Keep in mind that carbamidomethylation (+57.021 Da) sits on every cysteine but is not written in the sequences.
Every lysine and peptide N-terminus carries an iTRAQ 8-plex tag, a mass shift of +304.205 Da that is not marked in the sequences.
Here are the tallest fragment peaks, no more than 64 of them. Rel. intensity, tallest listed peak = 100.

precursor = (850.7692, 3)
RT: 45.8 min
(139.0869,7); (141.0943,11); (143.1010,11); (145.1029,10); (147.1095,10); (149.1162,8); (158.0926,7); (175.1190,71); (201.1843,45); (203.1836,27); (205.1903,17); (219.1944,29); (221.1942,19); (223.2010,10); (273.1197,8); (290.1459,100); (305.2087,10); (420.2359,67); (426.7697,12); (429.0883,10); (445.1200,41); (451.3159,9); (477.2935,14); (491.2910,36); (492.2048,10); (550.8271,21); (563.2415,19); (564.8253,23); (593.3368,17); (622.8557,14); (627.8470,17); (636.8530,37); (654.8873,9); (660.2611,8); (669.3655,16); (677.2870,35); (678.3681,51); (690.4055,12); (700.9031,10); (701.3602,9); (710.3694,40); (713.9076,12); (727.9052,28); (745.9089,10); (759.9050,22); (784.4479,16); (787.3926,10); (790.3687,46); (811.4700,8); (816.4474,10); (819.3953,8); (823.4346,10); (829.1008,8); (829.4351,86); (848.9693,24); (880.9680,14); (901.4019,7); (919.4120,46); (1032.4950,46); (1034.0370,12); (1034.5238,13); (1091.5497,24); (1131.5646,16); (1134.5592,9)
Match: DKEFGSM[+15.9949]VLELNASDDR
Assignment confidence: 99%
Formula: C94[13C]14H176N28[15N]2O38S | Theoretical neutral mass: 2549.2893 Da | Mass error: -1.4 ppm | Cleavages seen: 15 of 16 | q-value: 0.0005 | From protein: Replication factor C subunit 5 (Rfc5, B5DF29) | Position in protein: 87-103
Fragment matches: 158.0926: y1-NH3, 175.1190: y1, 273.1197: y2-NH3, 290.1459: y2, 305.2087: cleaved tag, 420.2359: b1, 426.7697: b2^2, 491.2910: b3^2, 492.2048: y4, 563.2415: y5, 564.8253: b4^2, 593.3368: b5^2, 627.8470: b6-H2O^2, 636.8530: b6^2, 660.2611: y6-NH3, 677.2870: y6, 701.3602: b7-H2O^2, 710.3694: b7^2, 759.9050: b8^2, 790.3687: y7, 816.4474: b9^2, 829.4351: p-CH4SO^3, 880.9680: b10^2, 901.4019: y8-H2O, 919.4120: y8, 1032.4950: y9, 1131.5646: y10

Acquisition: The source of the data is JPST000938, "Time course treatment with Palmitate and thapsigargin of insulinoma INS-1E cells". Origin (species): Rattus rattus. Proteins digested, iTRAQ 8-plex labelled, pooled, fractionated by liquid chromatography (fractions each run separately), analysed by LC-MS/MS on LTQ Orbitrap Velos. The sample: material: INS-1E insulinoma cells; strain: INS-1E. Digest: trypsin. The measurements used LTQ Orbitrap Velos as the mass spectrometer and HCD for fragmentation.